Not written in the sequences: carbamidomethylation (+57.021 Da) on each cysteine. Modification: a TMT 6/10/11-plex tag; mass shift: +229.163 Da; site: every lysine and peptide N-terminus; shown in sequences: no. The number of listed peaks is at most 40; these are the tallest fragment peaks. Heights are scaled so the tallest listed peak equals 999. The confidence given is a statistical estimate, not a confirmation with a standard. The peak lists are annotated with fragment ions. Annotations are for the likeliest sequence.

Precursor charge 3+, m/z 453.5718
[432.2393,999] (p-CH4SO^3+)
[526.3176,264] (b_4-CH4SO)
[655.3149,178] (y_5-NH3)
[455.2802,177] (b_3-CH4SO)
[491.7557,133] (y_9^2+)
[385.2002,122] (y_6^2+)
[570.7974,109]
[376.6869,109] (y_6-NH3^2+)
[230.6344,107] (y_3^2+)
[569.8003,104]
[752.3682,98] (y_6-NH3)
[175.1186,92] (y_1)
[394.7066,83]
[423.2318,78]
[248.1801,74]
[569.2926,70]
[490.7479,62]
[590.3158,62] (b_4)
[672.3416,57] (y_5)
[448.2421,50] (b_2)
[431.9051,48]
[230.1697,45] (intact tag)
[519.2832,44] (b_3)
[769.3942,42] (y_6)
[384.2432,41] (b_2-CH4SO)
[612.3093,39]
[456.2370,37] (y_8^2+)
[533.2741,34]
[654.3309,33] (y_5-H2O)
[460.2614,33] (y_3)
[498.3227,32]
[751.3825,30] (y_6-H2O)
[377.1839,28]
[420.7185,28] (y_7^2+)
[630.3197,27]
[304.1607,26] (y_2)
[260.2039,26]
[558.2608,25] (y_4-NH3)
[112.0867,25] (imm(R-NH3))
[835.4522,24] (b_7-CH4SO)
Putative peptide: M[+15.9949]AAAPPDRER - 99%
Modifications: oxidation on M1; Molecular formula: C53[13C]4H96N17[15N]O18S; Calculated monoisotopic mass: 1357.6975 Da; Intensity explained: 78%; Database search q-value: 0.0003; Species: Chaetomium thermophilum

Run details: organism=Thermochaetoides thermophila. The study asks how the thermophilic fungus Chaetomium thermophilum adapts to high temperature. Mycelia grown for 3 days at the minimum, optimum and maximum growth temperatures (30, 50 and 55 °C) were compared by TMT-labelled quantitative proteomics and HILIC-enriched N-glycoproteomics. Conditions of this sample: strain: CGMCC 3.17990; material: mycelium; medium: CCM medium; time: 3 days growth; temperature: 30, 50 and 55 °C mixed in one TMT set; fraction: 6. The protein sample was treated with trypsin for digestion. Spectra were acquired by HCD fragmentation; the instrument was Q Exactive Plus.